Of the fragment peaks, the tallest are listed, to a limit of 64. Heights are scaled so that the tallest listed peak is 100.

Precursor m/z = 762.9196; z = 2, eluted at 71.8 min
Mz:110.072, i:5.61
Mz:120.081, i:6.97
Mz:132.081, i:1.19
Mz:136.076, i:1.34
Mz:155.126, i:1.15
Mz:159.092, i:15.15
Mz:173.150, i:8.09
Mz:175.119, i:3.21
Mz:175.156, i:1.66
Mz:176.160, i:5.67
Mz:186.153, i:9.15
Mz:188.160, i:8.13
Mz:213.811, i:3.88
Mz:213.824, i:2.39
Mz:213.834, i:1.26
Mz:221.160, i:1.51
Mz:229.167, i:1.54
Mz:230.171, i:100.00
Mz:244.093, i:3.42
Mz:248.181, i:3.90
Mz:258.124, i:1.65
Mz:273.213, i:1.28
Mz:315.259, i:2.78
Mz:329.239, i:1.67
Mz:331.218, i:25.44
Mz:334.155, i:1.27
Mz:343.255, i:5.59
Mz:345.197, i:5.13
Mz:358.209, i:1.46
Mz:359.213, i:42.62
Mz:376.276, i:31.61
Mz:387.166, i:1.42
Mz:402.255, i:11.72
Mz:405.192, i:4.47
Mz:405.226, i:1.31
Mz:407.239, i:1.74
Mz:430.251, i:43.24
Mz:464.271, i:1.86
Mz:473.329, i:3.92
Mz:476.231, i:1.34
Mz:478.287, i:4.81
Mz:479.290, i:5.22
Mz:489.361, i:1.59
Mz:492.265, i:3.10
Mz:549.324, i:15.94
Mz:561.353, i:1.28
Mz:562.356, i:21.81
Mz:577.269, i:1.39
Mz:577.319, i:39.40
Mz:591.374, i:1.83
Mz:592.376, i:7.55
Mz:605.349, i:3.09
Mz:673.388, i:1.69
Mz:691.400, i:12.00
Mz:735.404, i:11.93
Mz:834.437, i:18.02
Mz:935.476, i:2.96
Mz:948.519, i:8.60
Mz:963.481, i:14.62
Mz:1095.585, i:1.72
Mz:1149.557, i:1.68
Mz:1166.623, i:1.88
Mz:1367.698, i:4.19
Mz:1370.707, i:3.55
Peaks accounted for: y1 +K[+229.1629] 376.276, y2 +W 562.356, y3 +E 691.400, y5 +WA 948.519, y6 +F 1095.585, y7 +A 1166.623, b1 +[+229.1629]-E 359.213, b2 +A 430.251, b3 +F 577.319, b5 +WA 834.437, b6 +E 963.481, b7 +W 1149.557, y3-H2O 673.388, a1 331.218, a2 402.255, a3 549.324, int(WA) 258.124, int(FW) 334.155, int(WAE) 387.166, int(AFW) 405.192, int(AFWA) 476.231, immonium F 120.081, immonium W 159.092, tag ion 230.171
Proposed sequence: [+229.1629]-EAFWAEWK[+229.1629] (confident, 99%)
PTMs: a TMT 6/10/11-plex tag on the N-terminus and a TMT 6/10/11-plex tag on K8
Monoisotopic mass: 1523.8178 Da
Mass error: +4.5 ppm
Share of listed intensity explained: 75%
Order not shown by the fragments: W4-A5

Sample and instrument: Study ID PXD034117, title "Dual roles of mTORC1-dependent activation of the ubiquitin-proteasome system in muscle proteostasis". Sampled organism(s): Mus musculus. The digesting enzyme was trypsin. The instrument used was Q Exactive HF.